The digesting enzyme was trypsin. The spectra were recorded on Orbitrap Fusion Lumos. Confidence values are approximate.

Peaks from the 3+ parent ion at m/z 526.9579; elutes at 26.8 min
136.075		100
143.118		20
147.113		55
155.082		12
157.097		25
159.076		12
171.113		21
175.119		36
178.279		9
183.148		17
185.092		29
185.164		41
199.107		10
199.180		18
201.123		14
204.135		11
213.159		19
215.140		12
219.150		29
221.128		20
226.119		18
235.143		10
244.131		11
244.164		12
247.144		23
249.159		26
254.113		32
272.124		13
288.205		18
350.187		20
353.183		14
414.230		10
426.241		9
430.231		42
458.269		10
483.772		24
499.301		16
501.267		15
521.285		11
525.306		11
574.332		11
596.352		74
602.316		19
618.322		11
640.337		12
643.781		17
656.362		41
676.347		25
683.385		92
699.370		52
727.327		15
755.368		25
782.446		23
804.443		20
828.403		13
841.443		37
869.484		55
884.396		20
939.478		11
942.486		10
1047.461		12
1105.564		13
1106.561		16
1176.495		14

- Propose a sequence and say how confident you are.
  KVFVYDKPTAPGEK - very high

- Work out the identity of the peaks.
  y1 +K at 147.113 | y4 +PGE at 430.231 | y5 +A at 501.267 | y6 +T at 602.316 | y7 +P at 699.370 | y7^2+ at 350.187 | y8^2+ +K at 414.230 | y9 +D at 942.486 | y10 +Y at 1105.564 | y12^2+ +FV at 676.347 | precursor-NH3^3+ at 521.285 | int. APG at 226.119 | imm. Y at 136.075 | y10 M+1 at 1106.561

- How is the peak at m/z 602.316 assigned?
  m/z 602.316 represents y6, namely the last 6 residues (TAPGEK), charge 1+.

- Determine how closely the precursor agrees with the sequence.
  Compared with the calculated m/z (526.9557), the error amounts to +4.1 ppm.